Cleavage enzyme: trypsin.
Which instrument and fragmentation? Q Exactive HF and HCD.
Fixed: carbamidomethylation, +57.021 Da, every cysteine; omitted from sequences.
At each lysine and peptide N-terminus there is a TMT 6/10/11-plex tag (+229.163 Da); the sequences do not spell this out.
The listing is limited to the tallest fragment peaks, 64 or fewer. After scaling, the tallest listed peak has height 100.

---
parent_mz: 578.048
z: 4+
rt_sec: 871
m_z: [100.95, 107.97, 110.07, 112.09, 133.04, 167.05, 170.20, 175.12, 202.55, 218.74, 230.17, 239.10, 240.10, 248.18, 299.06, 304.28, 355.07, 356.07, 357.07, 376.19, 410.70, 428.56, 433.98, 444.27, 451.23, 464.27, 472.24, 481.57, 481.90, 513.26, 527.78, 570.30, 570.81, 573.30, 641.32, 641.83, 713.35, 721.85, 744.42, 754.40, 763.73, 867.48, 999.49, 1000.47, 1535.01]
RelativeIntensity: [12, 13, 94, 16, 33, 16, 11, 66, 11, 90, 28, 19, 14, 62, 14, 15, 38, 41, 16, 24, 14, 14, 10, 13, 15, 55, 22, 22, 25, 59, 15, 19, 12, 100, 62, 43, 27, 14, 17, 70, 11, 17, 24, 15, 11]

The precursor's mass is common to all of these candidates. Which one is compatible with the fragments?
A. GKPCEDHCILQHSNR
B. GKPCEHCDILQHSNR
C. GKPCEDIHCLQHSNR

A

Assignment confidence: confident
Peak identities: 110.07 -> imm(H); 112.09 -> imm(R-NH3); 133.04 -> imm(C(cam)); 175.12 -> y1; 230.17 -> intact tag; 376.19 -> y3; 481.57 -> b8^3; 481.90 -> b8^3 M+1; 513.26 -> y4; 573.30 -> b6^2; 641.32 -> y5; 641.83 -> b7^2; 721.85 -> b8^2; 754.40 -> y6; 867.48 -> y7